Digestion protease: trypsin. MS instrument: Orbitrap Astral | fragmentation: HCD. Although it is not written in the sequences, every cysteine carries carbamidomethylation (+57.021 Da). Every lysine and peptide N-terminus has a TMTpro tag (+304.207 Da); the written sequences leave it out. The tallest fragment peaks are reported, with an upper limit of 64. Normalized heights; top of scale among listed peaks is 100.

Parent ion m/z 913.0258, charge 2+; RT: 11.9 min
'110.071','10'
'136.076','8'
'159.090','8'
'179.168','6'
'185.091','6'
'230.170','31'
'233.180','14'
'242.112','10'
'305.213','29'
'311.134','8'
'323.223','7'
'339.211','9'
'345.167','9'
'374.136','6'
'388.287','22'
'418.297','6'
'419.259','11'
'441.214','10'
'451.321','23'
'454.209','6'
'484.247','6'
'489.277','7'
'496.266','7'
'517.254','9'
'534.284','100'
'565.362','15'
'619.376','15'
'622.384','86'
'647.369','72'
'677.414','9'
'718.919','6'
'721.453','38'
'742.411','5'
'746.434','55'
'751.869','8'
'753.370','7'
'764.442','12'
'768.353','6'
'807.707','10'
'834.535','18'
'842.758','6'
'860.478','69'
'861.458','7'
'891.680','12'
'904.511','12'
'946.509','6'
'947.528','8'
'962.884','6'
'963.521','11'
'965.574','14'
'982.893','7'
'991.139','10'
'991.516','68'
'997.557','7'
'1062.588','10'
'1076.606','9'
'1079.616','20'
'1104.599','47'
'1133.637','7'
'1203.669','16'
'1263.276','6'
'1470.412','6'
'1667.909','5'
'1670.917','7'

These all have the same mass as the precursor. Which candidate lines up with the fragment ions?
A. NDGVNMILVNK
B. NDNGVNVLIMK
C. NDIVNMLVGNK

C: NDIVNMLVGNK. b and y ions matched: 4 for A, 3 for B and 15 for C.

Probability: 99%
Explained peaks:
m/z 305.21: tag ion
m/z 419.26: b1
m/z 451.32: y1
m/z 517.25: b2-NH3
m/z 534.28: b2
m/z 565.36: y2
m/z 619.38: a3
m/z 622.38: y3
m/z 647.37: b3
m/z 721.45: y4
m/z 746.43: b4
m/z 834.54: y5
m/z 860.48: b5
m/z 904.51: parent-NH3^2
m/z 963.52: a6
m/z 965.57: y6
m/z 991.52: b6
m/z 1062.59: y7-NH3
m/z 1076.61: a7
m/z 1079.62: y7
m/z 1104.60: b7
m/z 1203.67: b8